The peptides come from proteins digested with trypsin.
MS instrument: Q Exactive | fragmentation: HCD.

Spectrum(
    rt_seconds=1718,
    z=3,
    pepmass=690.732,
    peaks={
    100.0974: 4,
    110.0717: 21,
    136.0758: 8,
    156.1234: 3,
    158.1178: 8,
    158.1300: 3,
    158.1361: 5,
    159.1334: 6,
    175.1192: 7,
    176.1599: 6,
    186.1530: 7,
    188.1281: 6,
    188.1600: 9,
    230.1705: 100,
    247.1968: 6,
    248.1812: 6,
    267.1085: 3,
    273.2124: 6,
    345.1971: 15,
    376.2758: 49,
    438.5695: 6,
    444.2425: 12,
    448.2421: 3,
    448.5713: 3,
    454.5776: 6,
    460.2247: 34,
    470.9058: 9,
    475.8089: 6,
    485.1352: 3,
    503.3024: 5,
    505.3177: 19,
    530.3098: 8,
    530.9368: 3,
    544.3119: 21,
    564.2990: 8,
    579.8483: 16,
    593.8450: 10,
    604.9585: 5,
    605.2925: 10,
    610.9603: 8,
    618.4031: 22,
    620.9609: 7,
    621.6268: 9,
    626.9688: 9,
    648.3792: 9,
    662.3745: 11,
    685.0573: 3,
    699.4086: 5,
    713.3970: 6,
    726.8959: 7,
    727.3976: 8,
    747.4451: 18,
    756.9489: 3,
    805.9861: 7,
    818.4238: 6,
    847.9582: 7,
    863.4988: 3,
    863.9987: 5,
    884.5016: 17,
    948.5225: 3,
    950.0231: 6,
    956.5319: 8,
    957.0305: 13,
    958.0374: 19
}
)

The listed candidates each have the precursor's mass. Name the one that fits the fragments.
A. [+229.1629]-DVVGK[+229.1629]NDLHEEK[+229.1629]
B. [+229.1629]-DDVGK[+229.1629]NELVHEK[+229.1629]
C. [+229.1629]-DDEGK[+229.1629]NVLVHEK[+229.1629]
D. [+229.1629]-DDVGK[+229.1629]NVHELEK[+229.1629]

The answer is D. Matched b and y ions per candidate: 7 for A, 8 for B, 7 for C and 14 for D.

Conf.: high
Assigned peaks: 230.1705 = intact tag | 376.2758 = y1 | 460.2247 = b2 | 618.4031 = y3 | 544.3119 = b6²⁺ | 110.0717 = immonium H | 505.3177 = y2 | 747.4451 = y4 | 884.5016 = y5 | 345.1971 = b1 | 662.3745 = b8²⁺ | 593.8450 = b7²⁺ | 727.3976 = b9²⁺ 13C | 726.8959 = b9²⁺ | 805.9861 = y10²⁺ | 847.9582 = b11²⁺ | 863.9987 = y11²⁺ 13C | 863.4988 = y11²⁺ | 685.0573 = p-NH3³⁺